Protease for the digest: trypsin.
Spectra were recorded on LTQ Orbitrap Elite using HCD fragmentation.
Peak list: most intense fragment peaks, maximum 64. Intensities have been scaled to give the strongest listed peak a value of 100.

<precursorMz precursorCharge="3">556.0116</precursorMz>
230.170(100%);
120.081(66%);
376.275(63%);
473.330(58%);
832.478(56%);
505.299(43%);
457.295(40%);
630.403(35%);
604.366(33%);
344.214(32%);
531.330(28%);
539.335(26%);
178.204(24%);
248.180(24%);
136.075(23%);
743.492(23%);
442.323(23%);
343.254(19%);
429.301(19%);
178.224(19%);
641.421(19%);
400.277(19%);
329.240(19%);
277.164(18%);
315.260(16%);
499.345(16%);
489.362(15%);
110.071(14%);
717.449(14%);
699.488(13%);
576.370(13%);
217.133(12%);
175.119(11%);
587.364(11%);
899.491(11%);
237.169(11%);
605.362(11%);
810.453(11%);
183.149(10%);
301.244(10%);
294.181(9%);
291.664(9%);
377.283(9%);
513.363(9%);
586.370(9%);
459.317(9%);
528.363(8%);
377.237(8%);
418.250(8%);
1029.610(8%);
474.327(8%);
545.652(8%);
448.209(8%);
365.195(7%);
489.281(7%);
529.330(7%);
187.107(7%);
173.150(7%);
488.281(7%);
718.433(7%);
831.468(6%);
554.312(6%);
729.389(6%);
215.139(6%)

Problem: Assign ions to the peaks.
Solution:
m/z 376.28: y1 +K(tmt)
m/z 539.34: y2 +Y
m/z 810.45: y5 +GDV
m/z 418.25: b2 +(tmt)-ST
m/z 531.33: b3 +L
m/z 630.40: b4 +V
m/z 743.49: b5 +L
m/z 136.08: imm Y
m/z 230.17: cleaved tag

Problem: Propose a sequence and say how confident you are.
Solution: (tmt)-STLVLIGDVYK(tmt)
Estimated confidence: high
Could also be: n/a

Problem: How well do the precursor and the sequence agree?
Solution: Theoretical m/z 556.0112; mass error +0.7 ppm.

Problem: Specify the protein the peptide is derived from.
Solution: Myomesin-1 (Myom1, Q62234), residues 1311 to 1321.

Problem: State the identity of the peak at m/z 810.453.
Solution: m/z 810.453 is labelled y5, which refers to the last 5 residues (GDVYK), charge 1+.

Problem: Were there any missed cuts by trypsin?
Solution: Count: 0.